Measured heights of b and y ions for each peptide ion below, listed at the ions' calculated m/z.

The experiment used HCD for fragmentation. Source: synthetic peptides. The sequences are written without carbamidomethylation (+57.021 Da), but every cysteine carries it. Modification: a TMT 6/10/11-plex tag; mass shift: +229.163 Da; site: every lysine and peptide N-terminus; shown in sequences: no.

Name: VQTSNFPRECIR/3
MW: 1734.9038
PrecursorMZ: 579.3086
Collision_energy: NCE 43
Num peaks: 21
175.119 100 y1
288.203 13 y2
329.239 66 b1
415.719 14 y6(2+)
448.234 30 y3
457.297 70 b2
489.253 6 y7(2+)
546.274 4 y8(2+)
558.345 36 b3
577.276 27 y4
580.325 4 b8(2+)
589.790 3 y9(2+)
640.314 7 y10(2+)
644.846 2 b9(2+)
645.377 37 b4
704.344 13 y11(2+)
724.861 6 b10(2+)
759.420 47 b5
781.403 4 b11(2+)
830.430 4 y6
906.488 5 b6

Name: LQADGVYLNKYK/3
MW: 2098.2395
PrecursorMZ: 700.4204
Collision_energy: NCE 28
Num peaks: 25
343.254 39 b1
376.276 26 y1
448.802 33 y3(2+)
471.313 20 b2
505.824 17 y4(2+)
539.339 20 y2
542.350 11 b3
562.366 16 y5(2+)
643.897 24 y6(2+)
657.377 54 b4
693.431 2 y7(2+)
714.398 10 b5
721.942 100 y8(2+)
779.456 11 y9(2+)
780.961 18 b10(2+)
813.467 16 b6
814.974 16 y10(2+)
862.493 12 b11(2+)
879.004 31 y11(2+)
896.597 6 y3
976.530 9 b7
1010.640 9 y4
1089.614 3 b8
1123.724 3 y5
1286.787 4 y6

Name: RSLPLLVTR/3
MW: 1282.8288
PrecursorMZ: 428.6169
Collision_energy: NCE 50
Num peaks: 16
175.119 79 y1
193.639 100 b1(2+)
237.155 36 b2(2+)
276.167 17 y2
293.697 15 b3(2+)
342.224 33 b4(2+)
375.235 16 y3
386.271 13 b1
398.766 6 b5(2+)
473.303 8 b2
488.319 18 y4
586.387 6 b3
601.403 9 y5
683.440 4 b4
698.456 6 y6
796.524 4 b5

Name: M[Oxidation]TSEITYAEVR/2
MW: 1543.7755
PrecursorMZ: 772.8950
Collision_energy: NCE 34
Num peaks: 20
175.119 44 y1
274.187 100 y2
377.206 11 b1
403.230 2 y3
474.267 4 y4
478.253 3 b2
565.285 2 b3
637.330 7 y5
694.328 8 b4
738.378 9 y6
807.412 7 b5
851.462 14 y7
908.460 8 b6
980.505 7 y8
1067.537 38 y9
1071.523 2 b7
1142.560 4 b8
1168.584 22 y10
1271.603 8 b9
1370.671 2 b10

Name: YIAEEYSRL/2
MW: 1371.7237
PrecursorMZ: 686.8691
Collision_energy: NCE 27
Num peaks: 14
132.102 3 y1
393.234 50 b1
506.318 38 b2
538.298 55 y4
577.355 19 b3
621.322 100 b8(2+)
667.341 47 y5
706.397 50 b4
796.384 11 y6
835.440 75 b5
867.421 35 y7
980.505 38 y8
998.503 19 b6
1085.535 10 b7

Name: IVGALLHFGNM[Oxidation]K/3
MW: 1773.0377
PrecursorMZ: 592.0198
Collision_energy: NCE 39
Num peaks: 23
262.159 1 y2(2+)
319.181 3 y3(2+)
343.254 19 b1
347.691 1 y4(2+)
376.276 20 y1
421.226 4 y5(2+)
442.323 11 b2
467.308 34 b7(2+)
489.755 9 y6(2+)
499.344 12 b3
523.311 4 y2
540.842 6 b8(2+)
569.353 7 b9(2+)
570.381 67 b4
626.374 4 b10(2+)
637.354 4 y3
638.358 2 y9(2+)
683.465 100 b5
694.376 21 y4
796.549 82 b6
841.444 12 y5
933.608 2 b7
978.503 2 y6

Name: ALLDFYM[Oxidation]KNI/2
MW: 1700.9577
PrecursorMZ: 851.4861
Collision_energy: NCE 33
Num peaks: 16
301.207 56 b1
414.291 61 b2
527.375 41 b3
603.403 17 y3
642.402 100 b4
728.917 17 b8(2+)
750.438 7 y4
785.939 24 b9(2+)
789.471 25 b5
913.501 7 y5
952.534 15 b6
1060.570 19 y6
1099.570 3 b7
1175.597 12 y7
1288.681 8 y8
1401.765 7 y9